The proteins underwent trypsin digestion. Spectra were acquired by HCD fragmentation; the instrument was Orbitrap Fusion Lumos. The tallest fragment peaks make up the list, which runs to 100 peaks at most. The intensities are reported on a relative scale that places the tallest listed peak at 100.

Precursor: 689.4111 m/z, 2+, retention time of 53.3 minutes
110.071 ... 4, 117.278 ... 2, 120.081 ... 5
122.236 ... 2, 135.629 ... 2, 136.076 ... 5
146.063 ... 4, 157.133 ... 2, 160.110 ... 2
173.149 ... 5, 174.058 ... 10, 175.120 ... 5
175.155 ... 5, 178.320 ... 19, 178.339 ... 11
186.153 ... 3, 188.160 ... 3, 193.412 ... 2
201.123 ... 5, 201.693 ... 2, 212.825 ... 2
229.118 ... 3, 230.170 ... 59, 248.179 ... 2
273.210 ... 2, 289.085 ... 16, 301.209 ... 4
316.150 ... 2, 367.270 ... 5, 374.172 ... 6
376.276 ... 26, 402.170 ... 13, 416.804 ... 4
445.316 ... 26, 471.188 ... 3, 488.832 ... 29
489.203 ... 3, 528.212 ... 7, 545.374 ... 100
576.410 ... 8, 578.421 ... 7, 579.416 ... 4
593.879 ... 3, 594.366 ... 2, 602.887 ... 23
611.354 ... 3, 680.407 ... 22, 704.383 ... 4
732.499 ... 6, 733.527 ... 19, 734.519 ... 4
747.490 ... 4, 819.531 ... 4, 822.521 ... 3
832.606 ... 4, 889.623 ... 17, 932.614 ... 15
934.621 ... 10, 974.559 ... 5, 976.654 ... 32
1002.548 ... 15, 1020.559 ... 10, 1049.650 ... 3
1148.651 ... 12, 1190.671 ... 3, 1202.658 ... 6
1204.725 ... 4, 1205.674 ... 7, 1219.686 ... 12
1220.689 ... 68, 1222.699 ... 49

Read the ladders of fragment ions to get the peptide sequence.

The precursor, m/z 689.4111 with charge state 2+, has neutral mass 1376.808 Da.

The y ions, taken from the C-terminus, build up from water plus a proton (19.018):
y1 376.276: +357.258 = K(+229.16)
y2 733.527: +357.251 = K(+229.16)
y3 832.606: +99.079 = V
y4 889.623: +57.017 = G
y5 976.654: +87.031 = S
From the final y ion to the whole peptide (MH+): 401.16 = a stretch that the mass alone does not identify

The b ions, taken from the N-terminus, build up from a proton (1.007):
b1 174.058: +173.051 = M with the terminal +42.01
b2 289.085: +115.027 = D
b3 402.170: +113.085 = L/I
b4 489.203: +87.033 = S
b ion 1002.548: +513.345 = a mass that would fit K(+229.16) + R
From the final b ion to the full peptide (MH+, water subtracted): 357.26 = K(+229.16)

With a calculated mass of 1376.810 Da, (+42.01)-MDLSGVK(+229.16)K(+229.16) is the matched peptide. Caveat: nothing in these steps tells L from I.

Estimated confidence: 99%
Explained peaks:
a1 146.063
b1 174.058
LS internal 201.123
DL internal 229.118
whole tag 230.170
b2 289.085
DLS internal 316.150
a3 374.172
y1 376.276
b3 402.170
y4++ 445.316
b4-H2O 471.188
y5++ 488.832
b4 489.203
b5-H2O 528.212
y6++ 545.374
y7-H2O++ 593.879
y7++ 602.887
p-H2O++ 680.407
y2 733.527
y3 832.606
y4 889.623
a7 974.559
y5 976.654
b7 1002.548